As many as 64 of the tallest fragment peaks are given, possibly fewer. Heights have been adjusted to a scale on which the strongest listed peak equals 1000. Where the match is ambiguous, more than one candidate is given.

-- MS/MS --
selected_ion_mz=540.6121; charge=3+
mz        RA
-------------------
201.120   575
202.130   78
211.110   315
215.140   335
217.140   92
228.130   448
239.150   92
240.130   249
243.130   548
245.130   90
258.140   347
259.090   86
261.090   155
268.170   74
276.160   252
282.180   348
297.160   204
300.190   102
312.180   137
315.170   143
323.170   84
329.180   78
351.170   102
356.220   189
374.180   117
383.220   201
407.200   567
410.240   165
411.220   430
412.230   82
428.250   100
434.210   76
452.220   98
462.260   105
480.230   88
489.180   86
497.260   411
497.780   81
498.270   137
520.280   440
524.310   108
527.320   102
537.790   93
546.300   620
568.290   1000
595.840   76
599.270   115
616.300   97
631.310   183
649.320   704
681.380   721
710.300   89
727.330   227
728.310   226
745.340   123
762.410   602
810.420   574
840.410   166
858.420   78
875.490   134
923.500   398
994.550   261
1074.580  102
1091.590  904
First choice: QKTEEELLEIMEK
Estimated confidence: tentative, 60%
Alternative assignments: QKTEEEILEIMEK (tentative, 40%)
The sequence fits with Ile and with Leu.
Observed mass: 1618.814 Da
Interpreted peaks (top candidate):
b2-H2O	239.150
b2-NH3	240.130
y2-H2O	258.140
y2	276.160
ELL internal	356.220
y3	407.200
y4	520.280
b5-NH3	599.270
b5	616.300
y5-H2O	631.310
y5	649.320
b6-H2O	727.330
b6-NH3	728.310
b6	745.340
y6	762.410
p(2+)	810.420
b7-H2O	840.410
b7	858.420
y7	875.490

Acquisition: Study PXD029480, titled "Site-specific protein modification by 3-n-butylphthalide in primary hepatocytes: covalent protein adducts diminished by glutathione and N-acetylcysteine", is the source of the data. The sample material stems from Rattus norvegicus. The proteins were cleaved with trypsin. These spectra were measured on Q Exactive HF-X.